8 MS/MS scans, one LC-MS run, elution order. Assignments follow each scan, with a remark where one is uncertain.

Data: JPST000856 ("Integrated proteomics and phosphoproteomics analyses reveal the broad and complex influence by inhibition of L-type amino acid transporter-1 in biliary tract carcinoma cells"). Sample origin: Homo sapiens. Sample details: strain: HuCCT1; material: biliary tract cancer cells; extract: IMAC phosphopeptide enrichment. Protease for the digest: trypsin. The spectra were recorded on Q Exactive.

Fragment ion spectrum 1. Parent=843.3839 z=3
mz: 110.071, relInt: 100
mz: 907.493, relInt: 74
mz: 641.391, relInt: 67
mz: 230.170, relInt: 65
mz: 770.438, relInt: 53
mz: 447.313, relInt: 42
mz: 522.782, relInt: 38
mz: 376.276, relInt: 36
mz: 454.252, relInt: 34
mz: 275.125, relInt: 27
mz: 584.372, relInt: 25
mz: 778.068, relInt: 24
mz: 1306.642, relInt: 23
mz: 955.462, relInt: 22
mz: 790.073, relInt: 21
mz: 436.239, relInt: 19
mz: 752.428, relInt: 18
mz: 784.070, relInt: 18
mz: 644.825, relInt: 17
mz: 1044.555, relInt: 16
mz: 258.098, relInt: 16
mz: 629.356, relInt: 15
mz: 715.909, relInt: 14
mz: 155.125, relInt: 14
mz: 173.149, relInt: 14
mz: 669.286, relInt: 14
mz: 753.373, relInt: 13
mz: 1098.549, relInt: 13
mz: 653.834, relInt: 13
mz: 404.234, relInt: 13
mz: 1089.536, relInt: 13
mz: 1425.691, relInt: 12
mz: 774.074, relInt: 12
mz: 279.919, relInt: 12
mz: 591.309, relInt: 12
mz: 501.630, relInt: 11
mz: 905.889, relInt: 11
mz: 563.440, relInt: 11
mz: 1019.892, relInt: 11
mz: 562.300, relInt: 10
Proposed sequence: [TMT6plex]-SSS[Phospho]RPC[Carbamidomethyl]S[Phospho]PVHHHEGHAK[TMT6plex]
Chance of being right: 0.80
Next best: [TMT6plex]-SS[Phospho]SRPC[Carbamidomethyl]S[Phospho]PVHHHEGHAK[TMT6plex] (0.10); [TMT6plex]-S[Phospho]SSRPC[Carbamidomethyl]S[Phospho]PVHHHEGHAK[TMT6plex] (0.05)
Protein match: Ubiquitin carboxyl-terminal hydrolase 20 (USP20, Q9Y2K6)
Peak assignments for the leading candidate:
m/z 110.071: Imm-H
m/z 230.170: whole tag
m/z 275.125: internal HH
m/z 376.276: y1
m/z 404.234: b2
m/z 447.313: y2
m/z 454.252: y6(2+)
m/z 522.782: y7(2+)
m/z 584.372: y3
m/z 591.309: y8(2+)
m/z 629.356: b4-H3PO4
m/z 641.391: y4
m/z 752.428: y5-H2O
m/z 770.438: y5
m/z 907.493: y6
m/z 1044.555: y7

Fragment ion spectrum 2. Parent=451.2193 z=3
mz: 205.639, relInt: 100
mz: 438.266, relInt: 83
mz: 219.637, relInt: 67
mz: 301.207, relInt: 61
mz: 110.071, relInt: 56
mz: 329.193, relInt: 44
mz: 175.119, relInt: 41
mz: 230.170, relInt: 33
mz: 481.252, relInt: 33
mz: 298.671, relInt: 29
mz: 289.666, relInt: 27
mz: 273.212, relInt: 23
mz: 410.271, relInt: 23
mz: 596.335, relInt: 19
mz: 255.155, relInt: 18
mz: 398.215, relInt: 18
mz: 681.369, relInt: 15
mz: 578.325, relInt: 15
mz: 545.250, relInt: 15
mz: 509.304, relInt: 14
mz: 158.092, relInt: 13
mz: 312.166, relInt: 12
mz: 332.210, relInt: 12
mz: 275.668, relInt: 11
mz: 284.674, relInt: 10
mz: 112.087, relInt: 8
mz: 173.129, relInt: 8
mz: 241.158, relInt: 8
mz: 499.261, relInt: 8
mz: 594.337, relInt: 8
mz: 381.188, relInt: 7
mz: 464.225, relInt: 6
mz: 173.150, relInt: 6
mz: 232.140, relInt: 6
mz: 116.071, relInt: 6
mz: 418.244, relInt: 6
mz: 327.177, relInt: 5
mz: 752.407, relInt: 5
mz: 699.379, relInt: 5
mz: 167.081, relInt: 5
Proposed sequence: [TMT6plex]-AHASLM[Oxidation]S[Phospho]PGR
Chance of being right: 0.99
Next best: none close
Molecular formula: C50[13C]4H92N16[15N]O19PS
Bond coverage: 7 of 9
Protein match: Protein NPAT (NPAT, Q14207)
Peak assignments:
m/z 110.071: Imm-H
m/z 112.087: Imm-R-NH3
m/z 158.092: y1-NH3
m/z 175.119: y1
m/z 219.637: b2(2+)
m/z 230.170: whole tag
m/z 232.140: y2
m/z 255.155: b3(2+)
m/z 273.212: a1
m/z 289.666: b4-H2O(2+)
m/z 298.671: b4(2+)
m/z 301.207: b1
m/z 312.166: y3-NH3
m/z 329.193: y3
m/z 398.215: y4-H3PO4
m/z 410.271: a2
m/z 438.266: b2
m/z 509.304: b3
m/z 545.250: y5-H3PO4
m/z 578.325: b4-H2O
m/z 596.335: b4

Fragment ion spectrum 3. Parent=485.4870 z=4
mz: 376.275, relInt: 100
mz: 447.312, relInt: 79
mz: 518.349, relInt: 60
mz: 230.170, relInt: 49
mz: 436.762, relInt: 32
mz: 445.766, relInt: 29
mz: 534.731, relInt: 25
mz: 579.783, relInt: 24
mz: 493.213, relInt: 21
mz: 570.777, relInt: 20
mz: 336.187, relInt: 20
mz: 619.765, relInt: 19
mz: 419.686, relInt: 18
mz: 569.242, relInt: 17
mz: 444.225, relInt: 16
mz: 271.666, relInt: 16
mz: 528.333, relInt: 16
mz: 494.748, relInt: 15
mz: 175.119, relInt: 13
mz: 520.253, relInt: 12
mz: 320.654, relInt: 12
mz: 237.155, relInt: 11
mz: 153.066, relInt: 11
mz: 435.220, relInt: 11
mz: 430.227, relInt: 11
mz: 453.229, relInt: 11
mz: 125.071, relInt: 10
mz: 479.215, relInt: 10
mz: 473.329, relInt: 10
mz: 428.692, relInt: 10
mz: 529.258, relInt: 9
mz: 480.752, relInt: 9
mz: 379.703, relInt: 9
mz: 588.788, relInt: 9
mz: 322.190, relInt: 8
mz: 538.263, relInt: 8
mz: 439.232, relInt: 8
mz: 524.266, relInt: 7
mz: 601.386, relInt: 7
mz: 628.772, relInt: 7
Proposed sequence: [TMT6plex]-SRS[Phospho]ESETSTM[Oxidation]AAK[TMT6plex]
Chance of being right: 0.75
Next best: [TMT6plex]-S[Phospho]RSESETSTM[Oxidation]AAK[TMT6plex] (0.20)
Protein match: Protein ARK2N (ARK2N, Q96B23)
Peak assignments for the leading candidate:
m/z 230.170: whole tag
m/z 237.155: b2(2+)
m/z 271.666: b3-H3PO4(2+)
m/z 320.654: b3(2+)
m/z 336.187: b4-H3PO4(2+)
m/z 376.275: y1
m/z 379.703: b5-H3PO4(2+)
m/z 419.686: b5-H2O(2+)
m/z 428.692: b5(2+)
m/z 444.225: b6-H3PO4(2+)
m/z 447.312: y2
m/z 493.213: b6(2+)
m/z 494.748: b7-H3PO4(2+)
m/z 518.349: y3
m/z 534.731: b7-H2O(2+)
m/z 538.263: b8-H3PO4(2+)
m/z 588.788: b9-H3PO4(2+)
m/z 601.386: y4-CH4SO
m/z 628.772: b9-H2O(2+)

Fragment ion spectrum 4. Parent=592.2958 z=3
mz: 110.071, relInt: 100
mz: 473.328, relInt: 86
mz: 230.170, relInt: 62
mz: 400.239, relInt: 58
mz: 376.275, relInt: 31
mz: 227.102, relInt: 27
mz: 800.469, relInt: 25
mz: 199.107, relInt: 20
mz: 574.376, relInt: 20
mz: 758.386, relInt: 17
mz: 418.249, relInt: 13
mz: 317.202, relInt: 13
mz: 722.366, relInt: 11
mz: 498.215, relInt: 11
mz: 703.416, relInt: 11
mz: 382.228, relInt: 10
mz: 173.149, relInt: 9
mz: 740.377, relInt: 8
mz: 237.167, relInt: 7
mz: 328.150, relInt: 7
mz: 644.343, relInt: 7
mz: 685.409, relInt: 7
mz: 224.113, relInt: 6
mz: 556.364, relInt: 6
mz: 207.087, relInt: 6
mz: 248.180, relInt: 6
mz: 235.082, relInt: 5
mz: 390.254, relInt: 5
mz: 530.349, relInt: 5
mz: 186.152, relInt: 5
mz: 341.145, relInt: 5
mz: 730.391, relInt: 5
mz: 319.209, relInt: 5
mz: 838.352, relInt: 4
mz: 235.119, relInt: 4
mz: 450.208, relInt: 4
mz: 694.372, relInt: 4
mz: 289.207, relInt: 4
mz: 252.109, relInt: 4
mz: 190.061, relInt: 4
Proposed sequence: [TMT6plex]-ST[Phospho]PENHPETPK[TMT6plex]
Chance of being right: 0.98
Next best: none close
Molecular formula: C68[13C]8H122N17[15N]2O27P
Bond coverage: 8 of 10
Protein match: Nipped-B-like protein (NIPBL, Q6KC79)
Peak assignments:
m/z 110.071: Imm-H
m/z 199.107: internal TP
m/z 224.113: internal NH-CO
m/z 227.102: internal PE
m/z 230.170: whole tag
m/z 235.119: internal HP
m/z 237.167: y2(2+)
m/z 252.109: internal NH
m/z 289.207: a1
m/z 317.202: b1
m/z 328.150: internal PET
m/z 341.145: internal PEN
m/z 376.275: y1
m/z 400.239: b2-H3PO4
m/z 473.328: y2
m/z 498.215: b2
m/z 556.364: y3-H2O
m/z 574.376: y3
m/z 685.409: y4-H2O
m/z 703.416: y4
m/z 740.377: b5-H3PO4
m/z 800.469: y5
m/z 838.352: b5

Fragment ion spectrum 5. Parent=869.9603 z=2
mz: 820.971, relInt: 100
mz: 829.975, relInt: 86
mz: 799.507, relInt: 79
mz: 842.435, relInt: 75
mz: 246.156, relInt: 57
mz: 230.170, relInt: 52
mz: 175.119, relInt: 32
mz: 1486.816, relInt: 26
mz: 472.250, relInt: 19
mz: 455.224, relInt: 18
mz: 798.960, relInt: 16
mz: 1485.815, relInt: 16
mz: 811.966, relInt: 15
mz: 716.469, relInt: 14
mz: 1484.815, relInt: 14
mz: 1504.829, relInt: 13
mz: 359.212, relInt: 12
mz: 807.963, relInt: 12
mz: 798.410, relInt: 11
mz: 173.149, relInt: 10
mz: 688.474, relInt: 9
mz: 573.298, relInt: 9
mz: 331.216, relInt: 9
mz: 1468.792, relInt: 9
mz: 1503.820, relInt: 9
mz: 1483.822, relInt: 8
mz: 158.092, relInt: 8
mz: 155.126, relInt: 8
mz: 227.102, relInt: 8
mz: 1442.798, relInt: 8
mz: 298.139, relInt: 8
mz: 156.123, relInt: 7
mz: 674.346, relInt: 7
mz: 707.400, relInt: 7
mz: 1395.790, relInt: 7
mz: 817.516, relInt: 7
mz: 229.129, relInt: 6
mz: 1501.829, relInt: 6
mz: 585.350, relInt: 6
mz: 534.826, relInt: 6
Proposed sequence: [TMT6plex]-EK[TMT6plex]T[Phospho]PATTPEAR
Chance of being right: 0.99
Next best: none close
Molecular formula: C66[13C]8H126N17[15N]2O26P
Bond coverage: 8 of 10
Protein match: THO complex subunit 2 (THOC2, Q8NI27)
Peak assignments:
m/z 158.092: y1-NH3
m/z 175.119: y1
m/z 227.102: internal PE
m/z 229.129: y2-NH3
m/z 230.170: whole tag
m/z 246.156: y2
m/z 298.139: internal PEA
m/z 331.216: a1
m/z 359.212: b1
m/z 455.224: y4-NH3
m/z 472.250: y4
m/z 534.826: b6-H3PO4(2+)
m/z 573.298: y5
m/z 585.350: b7-H3PO4(2+)
m/z 674.346: y6
m/z 688.474: a2
m/z 716.469: b2
m/z 799.507: b3-H3PO4
m/z 820.971: parent-H3PO4(2+)
m/z 842.435: y8
m/z 1395.790: b9-H3PO4

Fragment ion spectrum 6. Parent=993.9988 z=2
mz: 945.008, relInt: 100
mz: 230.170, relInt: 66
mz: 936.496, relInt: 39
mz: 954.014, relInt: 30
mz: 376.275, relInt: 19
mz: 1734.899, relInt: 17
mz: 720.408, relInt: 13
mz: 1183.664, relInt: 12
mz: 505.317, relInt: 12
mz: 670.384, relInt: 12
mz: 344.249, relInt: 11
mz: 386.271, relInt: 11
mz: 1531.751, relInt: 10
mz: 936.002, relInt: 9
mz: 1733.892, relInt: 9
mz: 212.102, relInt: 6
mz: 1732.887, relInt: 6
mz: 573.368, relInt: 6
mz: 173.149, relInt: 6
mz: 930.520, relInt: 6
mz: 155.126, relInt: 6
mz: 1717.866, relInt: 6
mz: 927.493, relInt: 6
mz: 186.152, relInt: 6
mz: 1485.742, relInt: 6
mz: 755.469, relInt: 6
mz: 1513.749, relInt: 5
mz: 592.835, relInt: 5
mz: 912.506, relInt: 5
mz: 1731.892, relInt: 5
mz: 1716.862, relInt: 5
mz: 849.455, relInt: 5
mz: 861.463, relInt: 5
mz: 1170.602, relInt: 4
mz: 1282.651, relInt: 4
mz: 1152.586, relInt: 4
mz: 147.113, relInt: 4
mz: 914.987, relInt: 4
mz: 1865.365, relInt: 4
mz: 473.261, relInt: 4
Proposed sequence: [TMT6plex]-RSQS[Phospho]IEQESQEK[TMT6plex]
Chance of being right: 0.55
Next best: [TMT6plex]-RS[Phospho]QSIEQESQEK[TMT6plex] (0.45)
Protein match: Pre-mRNA-splicing factor 38B (PRPF38B, Q5VTL8)
Peak assignments for the leading candidate:
m/z 230.170: whole tag
m/z 376.275: y1
m/z 386.271: b1
m/z 505.317: y2
m/z 573.368: a3
m/z 670.384: b4-H3PO4
m/z 720.408: y4
m/z 849.455: y5
m/z 912.506: b6-H3PO4
m/z 945.008: parent-H3PO4(2+)
m/z 1513.749: b11-H3PO4

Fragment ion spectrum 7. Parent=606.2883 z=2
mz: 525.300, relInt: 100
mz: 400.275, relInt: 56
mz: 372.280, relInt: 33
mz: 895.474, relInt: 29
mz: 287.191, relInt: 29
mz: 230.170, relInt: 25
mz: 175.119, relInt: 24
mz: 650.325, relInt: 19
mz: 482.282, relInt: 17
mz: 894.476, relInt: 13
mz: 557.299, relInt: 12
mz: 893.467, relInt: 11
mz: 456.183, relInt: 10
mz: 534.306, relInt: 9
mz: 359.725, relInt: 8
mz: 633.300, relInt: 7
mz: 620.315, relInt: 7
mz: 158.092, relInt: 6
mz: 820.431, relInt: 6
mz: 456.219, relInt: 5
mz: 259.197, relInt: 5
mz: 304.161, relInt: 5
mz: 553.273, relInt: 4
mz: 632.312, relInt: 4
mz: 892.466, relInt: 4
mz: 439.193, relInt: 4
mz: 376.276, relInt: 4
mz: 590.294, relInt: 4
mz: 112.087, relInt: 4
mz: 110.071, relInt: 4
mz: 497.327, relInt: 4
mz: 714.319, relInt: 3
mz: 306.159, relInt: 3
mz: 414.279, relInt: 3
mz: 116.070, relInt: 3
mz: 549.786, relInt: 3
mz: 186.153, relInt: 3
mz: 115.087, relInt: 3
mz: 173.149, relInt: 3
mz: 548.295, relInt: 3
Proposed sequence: [TMT6plex]-GLPPS[Phospho]M[Oxidation]ER
Chance of being right: 0.99
Next best: none close
Molecular formula: C45[13C]4H84N12[15N]O18PS
Bond coverage: 5 of 7
Protein match: RNA-binding motif protein, X chromosome (RBMX, P38159)
Peak assignments:
m/z 112.087: Imm-R-NH3
m/z 158.092: y1-NH3
m/z 175.119: y1
m/z 230.170: whole tag
m/z 259.197: a1
m/z 287.191: b1
m/z 304.161: y2
m/z 372.280: a2
m/z 400.275: b2
m/z 497.327: b3
m/z 557.299: parent-H3PO4(2+)
m/z 714.319: y6-H3PO4

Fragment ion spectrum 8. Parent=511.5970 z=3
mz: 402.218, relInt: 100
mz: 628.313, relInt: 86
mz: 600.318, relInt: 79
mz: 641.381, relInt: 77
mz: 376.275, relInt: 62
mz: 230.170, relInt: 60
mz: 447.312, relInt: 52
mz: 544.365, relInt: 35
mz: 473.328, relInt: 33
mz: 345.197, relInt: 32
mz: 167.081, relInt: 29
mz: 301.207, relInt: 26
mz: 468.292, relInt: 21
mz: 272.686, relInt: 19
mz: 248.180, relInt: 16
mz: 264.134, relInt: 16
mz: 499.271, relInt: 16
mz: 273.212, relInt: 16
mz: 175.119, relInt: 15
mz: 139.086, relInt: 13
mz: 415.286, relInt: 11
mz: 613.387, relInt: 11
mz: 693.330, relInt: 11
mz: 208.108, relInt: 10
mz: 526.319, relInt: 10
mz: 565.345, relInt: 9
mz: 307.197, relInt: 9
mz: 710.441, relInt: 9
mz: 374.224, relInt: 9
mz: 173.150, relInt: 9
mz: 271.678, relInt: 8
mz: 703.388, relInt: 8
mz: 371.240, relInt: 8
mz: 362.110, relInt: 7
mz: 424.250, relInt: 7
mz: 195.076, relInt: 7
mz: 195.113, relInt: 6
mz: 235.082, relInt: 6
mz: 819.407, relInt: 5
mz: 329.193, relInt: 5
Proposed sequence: [TMT6plex]-DGPEPPS[Phospho]PAK[TMT6plex]
Chance of being right: 0.99
Next best: none close
Molecular formula: C59[13C]8H108N13[15N]2O23P
Bond coverage: 7 of 9
Protein match: Zinc finger protein 335 (ZNF335, Q9H4Z2)
Peak assignments:
m/z 195.113: internal PP
m/z 230.170: whole tag
m/z 272.686: y3(2+)
m/z 307.197: y4-H3PO4(2+)
m/z 345.197: b1
m/z 362.110: internal PPS[Phospho]
m/z 374.224: a2
m/z 376.275: y1
m/z 402.218: b2
m/z 447.312: y2
m/z 499.271: b3
m/z 544.365: y3
m/z 600.318: a4
m/z 613.387: y4-H3PO4
m/z 628.313: b4
m/z 710.441: y5-H3PO4